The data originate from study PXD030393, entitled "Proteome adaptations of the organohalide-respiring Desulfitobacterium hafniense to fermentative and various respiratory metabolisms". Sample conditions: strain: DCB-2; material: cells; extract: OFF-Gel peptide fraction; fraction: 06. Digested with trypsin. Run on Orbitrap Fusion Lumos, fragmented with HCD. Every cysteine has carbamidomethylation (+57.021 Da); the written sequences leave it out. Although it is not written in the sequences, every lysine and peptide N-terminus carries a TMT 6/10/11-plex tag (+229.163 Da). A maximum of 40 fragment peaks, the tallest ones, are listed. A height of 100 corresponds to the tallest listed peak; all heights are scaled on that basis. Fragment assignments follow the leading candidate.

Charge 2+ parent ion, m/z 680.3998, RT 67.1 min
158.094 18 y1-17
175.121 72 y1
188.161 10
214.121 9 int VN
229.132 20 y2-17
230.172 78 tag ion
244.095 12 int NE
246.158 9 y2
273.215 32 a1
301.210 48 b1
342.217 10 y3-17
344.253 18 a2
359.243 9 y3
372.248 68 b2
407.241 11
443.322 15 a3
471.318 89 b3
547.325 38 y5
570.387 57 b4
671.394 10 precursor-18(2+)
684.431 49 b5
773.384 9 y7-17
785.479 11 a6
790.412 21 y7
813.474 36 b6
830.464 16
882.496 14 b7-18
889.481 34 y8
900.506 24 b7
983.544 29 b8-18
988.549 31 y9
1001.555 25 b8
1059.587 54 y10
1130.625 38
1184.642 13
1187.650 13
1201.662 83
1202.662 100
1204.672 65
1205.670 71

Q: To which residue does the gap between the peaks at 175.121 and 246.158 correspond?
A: The match is alanine (A): gap 71.037, residue mass 71.037.

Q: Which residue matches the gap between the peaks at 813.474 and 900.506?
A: With a residue mass of 87.032, serine (S) matches the gap of 87.032.

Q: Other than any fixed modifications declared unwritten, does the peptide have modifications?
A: No modifications to list.

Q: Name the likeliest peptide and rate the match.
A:
#1 AAVVNESTLAR (99%)

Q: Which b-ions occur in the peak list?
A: b1, b2, b3, b4, b5, b6, b7 and b8.